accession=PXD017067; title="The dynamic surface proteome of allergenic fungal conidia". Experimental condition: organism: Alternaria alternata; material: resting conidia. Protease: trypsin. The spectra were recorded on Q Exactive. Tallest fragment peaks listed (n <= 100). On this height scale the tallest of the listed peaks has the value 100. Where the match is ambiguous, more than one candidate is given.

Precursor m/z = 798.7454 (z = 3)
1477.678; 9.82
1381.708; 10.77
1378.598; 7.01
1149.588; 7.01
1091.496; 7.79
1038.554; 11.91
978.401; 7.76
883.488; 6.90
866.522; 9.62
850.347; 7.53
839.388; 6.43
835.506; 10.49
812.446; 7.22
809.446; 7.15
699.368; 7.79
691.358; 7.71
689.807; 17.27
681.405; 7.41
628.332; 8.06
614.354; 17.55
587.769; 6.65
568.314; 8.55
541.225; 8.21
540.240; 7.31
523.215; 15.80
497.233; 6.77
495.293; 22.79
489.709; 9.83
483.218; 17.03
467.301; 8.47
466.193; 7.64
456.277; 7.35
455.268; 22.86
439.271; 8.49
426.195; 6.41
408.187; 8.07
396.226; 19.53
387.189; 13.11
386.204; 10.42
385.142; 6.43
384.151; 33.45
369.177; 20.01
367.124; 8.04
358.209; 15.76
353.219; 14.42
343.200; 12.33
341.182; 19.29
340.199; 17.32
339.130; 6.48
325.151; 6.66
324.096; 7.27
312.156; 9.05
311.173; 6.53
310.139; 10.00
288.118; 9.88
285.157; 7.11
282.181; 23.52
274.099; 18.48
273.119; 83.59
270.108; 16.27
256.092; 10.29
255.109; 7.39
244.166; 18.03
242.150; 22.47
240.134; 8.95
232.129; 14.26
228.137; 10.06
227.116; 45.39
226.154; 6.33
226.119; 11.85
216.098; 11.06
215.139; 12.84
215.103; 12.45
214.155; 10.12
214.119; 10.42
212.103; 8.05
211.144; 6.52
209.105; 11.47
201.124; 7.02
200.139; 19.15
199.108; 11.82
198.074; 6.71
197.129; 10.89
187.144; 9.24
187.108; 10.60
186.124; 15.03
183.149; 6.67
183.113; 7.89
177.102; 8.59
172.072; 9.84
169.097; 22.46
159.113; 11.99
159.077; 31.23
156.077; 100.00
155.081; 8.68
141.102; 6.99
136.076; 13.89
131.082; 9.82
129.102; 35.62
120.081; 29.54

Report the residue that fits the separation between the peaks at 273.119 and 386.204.
The separation is 113.085, consistent with leucine or isoleucine (L/I) at residue mass 113.084.

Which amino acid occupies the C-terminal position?
Histidine, i.e. H.

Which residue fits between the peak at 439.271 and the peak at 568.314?
The residue matching the gap of 129.043 is glutamate (E), residue mass 129.043.

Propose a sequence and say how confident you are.
TGNLGDTIQISQQGDGKIEVIAH
ID confidence: secure
Lower-ranked matches: nothing close

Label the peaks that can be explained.
m/z 131.082: a2
m/z 156.077: y1
m/z 159.077: b2
m/z 209.105: y2-H2O
m/z 227.116: y2
m/z 255.109: b3-H2O
m/z 256.092: b3-NH3
m/z 273.119: b3
m/z 285.157: int GNL
m/z 340.199: y3
m/z 343.200: int TIQ
m/z 358.209: a4
m/z 369.177: b4-NH3
m/z 386.204: b4
m/z 387.189: int LGDT
m/z 426.195: b5-NH3
m/z 439.271: y4
m/z 540.240: b6-H2O
m/z 541.225: b6-NH3
m/z 568.314: y5
m/z 681.405: y6
m/z 691.358: y13²⁺
m/z 866.522: y8
m/z 1038.554: y10
m/z 1149.588: y11-NH3
m/z 1381.708: y13

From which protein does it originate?
Ribosomal protein L22e (AA0117_g3640, A0A177DWT7, Alternaria alternata), residues 52 to 74.

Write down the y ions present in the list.
y1, y2, y3, y4, y5, y6, y8, y10 and y13.